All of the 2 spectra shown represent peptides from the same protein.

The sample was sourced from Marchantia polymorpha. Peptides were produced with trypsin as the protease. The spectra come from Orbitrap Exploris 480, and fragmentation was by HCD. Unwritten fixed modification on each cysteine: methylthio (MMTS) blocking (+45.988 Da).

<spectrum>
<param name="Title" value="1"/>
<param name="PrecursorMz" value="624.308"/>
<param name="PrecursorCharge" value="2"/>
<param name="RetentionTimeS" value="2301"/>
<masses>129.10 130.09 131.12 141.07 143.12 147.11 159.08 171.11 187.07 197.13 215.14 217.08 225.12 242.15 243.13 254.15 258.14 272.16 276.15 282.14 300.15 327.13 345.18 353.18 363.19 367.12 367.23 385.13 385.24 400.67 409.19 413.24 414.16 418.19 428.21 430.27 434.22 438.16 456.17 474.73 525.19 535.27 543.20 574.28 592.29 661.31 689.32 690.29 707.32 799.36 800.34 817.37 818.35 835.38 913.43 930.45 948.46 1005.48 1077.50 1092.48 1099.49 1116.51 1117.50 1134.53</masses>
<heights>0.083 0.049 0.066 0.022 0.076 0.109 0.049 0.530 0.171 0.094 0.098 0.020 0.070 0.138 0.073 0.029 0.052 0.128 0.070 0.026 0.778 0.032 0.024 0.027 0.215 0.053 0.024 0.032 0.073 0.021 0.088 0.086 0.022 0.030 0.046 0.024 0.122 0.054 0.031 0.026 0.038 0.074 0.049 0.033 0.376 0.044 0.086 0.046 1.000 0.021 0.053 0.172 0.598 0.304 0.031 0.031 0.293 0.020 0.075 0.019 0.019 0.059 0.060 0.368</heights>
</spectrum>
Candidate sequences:
1. IGELQN[+0.9840]GTASEK	0.99
Peak labels:
| m/z | ion |
|---|---|
| 147.11 | y1 |
| 276.15 | y2 |
| 363.19 | y3 |
| 434.22 | y4 |
| 535.27 | y5 |
| 592.29 | y6 |
| 707.32 | y7 |
| 835.38 | y8 |
| 418.19 | y8^2 |
| 948.46 | y9 |
| 474.73 | y9^2 |
| 1077.50 | y10 |
| 1134.53 | y11 |
| 171.11 | b2 |
| 300.15 | b3 |
| 413.24 | b4 |
| 129.10 | y1-H2O |
| 130.09 | y1-NH3 |
| 258.14 | y2-H2O |
| 345.18 | y3-H2O |
| 574.28 | y6-H2O |
| 689.32 | y7-H2O |
| 690.29 | y7-NH3 |
| 817.37 | y8-H2O |
| 818.35 | y8-NH3 |
| 409.19 | y8-H2O^2 |
| 930.45 | y9-H2O |
| 1116.51 | y11-H2O |
| 1117.50 | y11-NH3 |
| 282.14 | b3-H2O |
| 143.12 | a2 |
| 272.16 | a3 |
| 385.24 | a4 |
| 141.07 | internal GT-H2O |
| 159.08 | internal GT |
| 187.07 | internal GE |
| 215.14 | internal EL-CO |
| 217.08 | internal SE |
| 225.12 | internal EL-H2O |
| 242.15 | internal LQ |
| 243.13 | internal EL |
| 428.21 | internal GELQ |

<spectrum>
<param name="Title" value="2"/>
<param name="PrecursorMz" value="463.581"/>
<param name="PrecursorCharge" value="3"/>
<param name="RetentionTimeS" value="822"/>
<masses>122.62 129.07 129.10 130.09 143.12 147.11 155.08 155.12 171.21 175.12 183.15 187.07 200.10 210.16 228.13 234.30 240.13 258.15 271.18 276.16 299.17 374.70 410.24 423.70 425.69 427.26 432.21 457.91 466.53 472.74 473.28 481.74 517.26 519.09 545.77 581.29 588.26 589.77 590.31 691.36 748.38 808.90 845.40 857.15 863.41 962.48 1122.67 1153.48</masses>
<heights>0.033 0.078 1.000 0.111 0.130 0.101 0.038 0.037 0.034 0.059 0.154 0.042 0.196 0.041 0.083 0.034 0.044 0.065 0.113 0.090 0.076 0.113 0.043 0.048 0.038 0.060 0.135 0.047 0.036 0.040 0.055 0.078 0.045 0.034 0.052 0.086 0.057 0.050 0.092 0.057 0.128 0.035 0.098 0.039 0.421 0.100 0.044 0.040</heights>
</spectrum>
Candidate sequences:
1. KVAGAVN[+0.9840]GTKGEEK	0.99
Peak labels:
| m/z | ion |
|---|---|
| 147.11 | y1 |
| 276.16 | y2 |
| 590.31 | y5 |
| 691.36 | y6 |
| 748.38 | y7 |
| 374.70 | y7^2 |
| 863.41 | y8 |
| 432.21 | y8^2 |
| 962.48 | y9 |
| 481.74 | y9^2 |
| 517.26 | y10^2 |
| 545.77 | y11^2 |
| 581.29 | y12^2 |
| 427.26 | b5 |
| 129.10 | y1-H2O |
| 130.09 | y1-NH3 |
| 258.15 | y2-H2O |
| 845.40 | y8-H2O |
| 423.70 | y8-NH3^2 |
| 472.74 | y9-H2O^2 |
| 210.16 | b2-H2O |
| 410.24 | b5-NH3 |
| 457.91 | prec-NH3^3 |
| 129.07 | internal AG |
| 187.07 | internal GE |
| 200.10 | internal AGA |
| 228.13 | internal VAG |
| 299.17 | internal VAGA |

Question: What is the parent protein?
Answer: 3'-phosphate/5'-hydroxy nucleic acid ligase (AXG93_93s1330, A0A176WT43).

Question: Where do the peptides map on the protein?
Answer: IGELQNGTASEK (719-730), KVAGAVNGTKGEEK (739-752).

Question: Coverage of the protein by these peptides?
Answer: That is 26 of 1488 residues, so 2%.